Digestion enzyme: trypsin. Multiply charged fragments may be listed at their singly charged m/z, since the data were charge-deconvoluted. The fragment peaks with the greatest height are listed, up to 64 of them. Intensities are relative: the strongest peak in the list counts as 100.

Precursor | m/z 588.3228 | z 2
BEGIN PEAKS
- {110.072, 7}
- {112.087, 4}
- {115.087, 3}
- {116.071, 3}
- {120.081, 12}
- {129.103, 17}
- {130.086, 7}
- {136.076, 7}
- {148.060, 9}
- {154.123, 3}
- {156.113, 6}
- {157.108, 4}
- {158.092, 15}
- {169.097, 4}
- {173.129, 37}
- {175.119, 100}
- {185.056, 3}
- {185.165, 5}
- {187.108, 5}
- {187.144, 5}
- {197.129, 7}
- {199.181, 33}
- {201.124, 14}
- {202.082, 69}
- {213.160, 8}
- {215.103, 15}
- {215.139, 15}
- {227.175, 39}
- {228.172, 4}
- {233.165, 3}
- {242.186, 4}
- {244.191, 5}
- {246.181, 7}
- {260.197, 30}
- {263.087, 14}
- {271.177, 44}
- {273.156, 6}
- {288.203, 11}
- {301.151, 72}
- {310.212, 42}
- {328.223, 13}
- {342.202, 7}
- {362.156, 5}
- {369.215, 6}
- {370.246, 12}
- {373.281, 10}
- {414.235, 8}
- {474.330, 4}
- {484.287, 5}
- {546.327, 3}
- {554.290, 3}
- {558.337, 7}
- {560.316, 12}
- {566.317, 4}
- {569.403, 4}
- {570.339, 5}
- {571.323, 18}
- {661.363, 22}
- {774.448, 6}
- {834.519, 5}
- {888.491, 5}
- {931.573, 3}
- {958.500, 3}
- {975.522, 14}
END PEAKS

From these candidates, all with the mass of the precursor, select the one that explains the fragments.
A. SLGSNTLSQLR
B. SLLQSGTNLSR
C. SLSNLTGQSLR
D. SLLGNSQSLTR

The answer is C.

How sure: 0.99
Peak annotations: {"y1": 175.119, "y2": 288.203, "y5": 560.316, "y6": 661.363, "y7": 774.448, "y8": 888.491, "y9": 975.522, "b2": 201.124, "y1-H2O": 157.108, "y1-NH3": 158.092, "y2-NH3": 271.177, "y9-NH3": 958.500, "a2": 173.129, "imm. R-NH3": 112.087}